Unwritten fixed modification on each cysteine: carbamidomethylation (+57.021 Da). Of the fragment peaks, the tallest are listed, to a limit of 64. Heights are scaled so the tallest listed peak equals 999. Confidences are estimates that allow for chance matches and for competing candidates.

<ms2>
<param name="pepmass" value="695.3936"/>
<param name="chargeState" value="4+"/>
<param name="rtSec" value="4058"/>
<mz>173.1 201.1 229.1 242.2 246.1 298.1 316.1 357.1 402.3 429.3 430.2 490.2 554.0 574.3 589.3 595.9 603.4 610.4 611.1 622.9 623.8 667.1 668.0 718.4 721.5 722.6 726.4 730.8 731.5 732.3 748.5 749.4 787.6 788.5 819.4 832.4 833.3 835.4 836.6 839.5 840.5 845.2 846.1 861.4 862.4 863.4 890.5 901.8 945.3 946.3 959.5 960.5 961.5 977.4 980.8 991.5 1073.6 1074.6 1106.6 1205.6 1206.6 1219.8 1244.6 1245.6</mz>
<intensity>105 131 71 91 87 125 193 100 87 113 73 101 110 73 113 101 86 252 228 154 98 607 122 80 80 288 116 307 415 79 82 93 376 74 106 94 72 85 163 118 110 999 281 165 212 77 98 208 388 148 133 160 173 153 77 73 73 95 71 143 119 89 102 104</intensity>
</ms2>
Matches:
#1 VDKFVETASIDIQIIDRPGPPQIVK: 99%
PTMs: none
Molecular formula: C126H208N32O38
Precursor mass error: +4.5 ppm
Protein match: Myosin-binding protein C, slow-type (MYBPC1, Q00872)
Taxon: Homo sapiens
Precursor neutral mass: 2777.545 Da
Peaks accounted for:
m/z 229.1: y2-NH3
m/z 246.1: y2
m/z 490.2: b4
m/z 554.0: y10^2
m/z 589.3: b5
m/z 603.4: b11^2
m/z 610.4: y11^2
m/z 667.1: y12^2
m/z 718.4: b6
m/z 730.8: y13^2 or y20^3
m/z 787.6: y14^2
m/z 819.4: b7
m/z 835.4: y8
m/z 845.2: y15^2
m/z 890.5: b8
m/z 901.8: y16^2
m/z 945.3: y17^2
m/z 959.5: b9-H2O
m/z 960.5: b9-NH3
m/z 977.4: b9
m/z 980.8: y18^2
m/z 991.5: y9
m/z 1073.6: b10-NH3
m/z 1106.6: y10
m/z 1205.6: b11
m/z 1206.6: b11 13C
m/z 1219.8: y11

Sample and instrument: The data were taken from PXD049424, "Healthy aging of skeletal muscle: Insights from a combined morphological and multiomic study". The sample derives from Homo sapiens. Sample conditions: material: skeletal muscle biopsy; clinical group: healthy (no neuromuscular disorder); extract: whole tissue protein lysate, tryptic digest. Protease used: trypsin. Run on Orbitrap Fusion Lumos, fragmented with HCD. Fragment m/z values are accurate only to about 0.5.